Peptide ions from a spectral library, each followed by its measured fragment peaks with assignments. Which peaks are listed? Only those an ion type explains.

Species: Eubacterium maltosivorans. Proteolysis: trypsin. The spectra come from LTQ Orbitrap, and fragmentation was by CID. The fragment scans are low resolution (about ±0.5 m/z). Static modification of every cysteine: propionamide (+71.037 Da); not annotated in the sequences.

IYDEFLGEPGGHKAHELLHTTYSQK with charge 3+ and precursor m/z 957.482
668.3 9 b5
864.5 14 y7
920.1 65 y24+++
977.5 11 y8
1017.3 15 y18++
1036.5 10 a9 or y19-H2O++
1045.3 100 y19++
1090.6 11 y9
1102.3 98 y20++
1175.6 46 y21++
1219.7 9 y10
1297.9 42 y23++
Confidence: near certain

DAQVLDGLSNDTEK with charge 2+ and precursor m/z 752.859
492.1 42 y4
510.1 20 b5-NH3
527.4 20 b5
588.1 15 y5-H2O
606.4 22 y5
659.9 34 y12++
693.4 25 y6
743.6 100 precursor-H2O++
812.4 74 b8
863.4 54 y8
978.5 41 y9
995.4 17 b10-H2O
1091.3 36 y10
1190.3 39 y11
Confidence: near certain